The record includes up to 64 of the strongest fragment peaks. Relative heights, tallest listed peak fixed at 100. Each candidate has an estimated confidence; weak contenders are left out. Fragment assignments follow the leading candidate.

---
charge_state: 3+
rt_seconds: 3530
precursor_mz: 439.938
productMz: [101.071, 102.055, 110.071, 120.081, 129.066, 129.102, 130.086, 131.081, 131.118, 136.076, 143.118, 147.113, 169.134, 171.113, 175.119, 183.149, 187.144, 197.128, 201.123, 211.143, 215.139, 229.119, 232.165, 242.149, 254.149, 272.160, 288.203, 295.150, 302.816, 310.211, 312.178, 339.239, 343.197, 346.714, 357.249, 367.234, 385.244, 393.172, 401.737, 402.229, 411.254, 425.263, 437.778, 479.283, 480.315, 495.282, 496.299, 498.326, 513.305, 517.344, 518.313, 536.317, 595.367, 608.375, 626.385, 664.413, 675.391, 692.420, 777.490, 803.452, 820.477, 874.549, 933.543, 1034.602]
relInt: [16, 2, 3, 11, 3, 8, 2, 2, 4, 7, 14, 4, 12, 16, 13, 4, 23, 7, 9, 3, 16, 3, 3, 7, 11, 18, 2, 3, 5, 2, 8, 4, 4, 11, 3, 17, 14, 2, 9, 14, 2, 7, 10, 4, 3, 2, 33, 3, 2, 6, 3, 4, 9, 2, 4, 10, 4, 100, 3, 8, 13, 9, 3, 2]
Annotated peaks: 175.119 -> y1 +R, 312.178 -> y2 +H, 425.263 -> y3 +L, 496.299 -> y4 +A, 595.367 -> y5 +V, 692.420 -> y6 +P, 346.714 -> y6^2+, 820.477 -> y7 +Q, 1034.602 -> y9 +TL, 171.113 -> b2 +IG, 385.244 -> b4 +IT, 498.326 -> b5 +L, 626.385 -> b6 +Q, 295.150 -> y2-NH3, 675.391 -> y6-NH3, 803.452 -> y7-NH3, 402.229 -> y7-NH3^2+, 367.234 -> b4-H2O, 480.315 -> b5-H2O, 608.375 -> b6-H2O, 143.118 -> a2, 357.249 -> a4, 169.134 -> internal PV-CO, 187.144 -> internal IT-CO, 197.128 -> internal PV, 215.139 -> internal IT, 242.149 -> internal LQ, 254.149 -> internal GIT-H2O, 272.160 -> internal GIT, 343.197 -> internal TLQ, 101.071 -> imm(Q), 110.071 -> imm(H)
Leading candidate: IGITLQPVALHR
Chance of being right: 0.99
Intensity explained: 74%

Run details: Sample species: Mus musculus. Digestion was done with trypsin. Measured on Q Exactive HF-X (HCD).